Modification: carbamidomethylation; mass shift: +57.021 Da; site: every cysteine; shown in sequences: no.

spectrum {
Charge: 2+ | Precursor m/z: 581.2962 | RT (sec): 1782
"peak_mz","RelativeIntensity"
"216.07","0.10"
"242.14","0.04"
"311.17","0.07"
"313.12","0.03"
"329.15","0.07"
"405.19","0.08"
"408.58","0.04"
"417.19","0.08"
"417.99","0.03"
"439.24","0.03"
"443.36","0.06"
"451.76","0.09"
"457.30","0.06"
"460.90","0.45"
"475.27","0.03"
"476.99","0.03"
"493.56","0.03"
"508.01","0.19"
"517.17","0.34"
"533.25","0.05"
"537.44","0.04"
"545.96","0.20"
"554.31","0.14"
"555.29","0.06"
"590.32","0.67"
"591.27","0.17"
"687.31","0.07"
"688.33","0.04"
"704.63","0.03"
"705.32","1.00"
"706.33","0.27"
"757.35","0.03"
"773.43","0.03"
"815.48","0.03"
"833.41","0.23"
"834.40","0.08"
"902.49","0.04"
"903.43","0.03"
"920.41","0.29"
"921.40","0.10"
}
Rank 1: AGISKDGQTRE [99%]
Elemental formula: C46H80N16O19
Backbone bonds with an ion: 9 of 10
Neutral mass: 1160.578 Da
Ions assigned: b3 at 242.14; b4-H2O at 311.17; b4 at 329.15; y3 at 405.19; y7^2 at 417.19; b5-H2O at 439.24; y8-H2O^2 at 451.76; b5 at 457.30; y8^2 at 460.90; b10^2 at 508.01; y9^2 at 517.17; y4 at 533.25; y10^2 at 545.96; b6-H2O at 554.31; y5 at 590.32; y5 13C at 591.27; y6-H2O at 687.31; y6 at 705.32; y6 13C at 706.33; b8 at 757.35; y7-H2O at 815.48; y7 at 833.41; y7 13C at 834.40; y8-H2O at 902.49; y8 at 920.41; y8 13C at 921.40

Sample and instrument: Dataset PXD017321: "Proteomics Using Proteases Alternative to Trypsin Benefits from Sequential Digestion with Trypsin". Species of origin: Schizosaccharomyces pombe OY26. Experimental condition: strain: oy26; material: whole cell lysate; extract: in-gel digest with GluC. Protein digestion was performed with Glu-C. Acquisition details: instrument LTQ Orbitrap Elite, fragmentation CID. Fragment masses are of low resolution, good to about 0.5 m/z.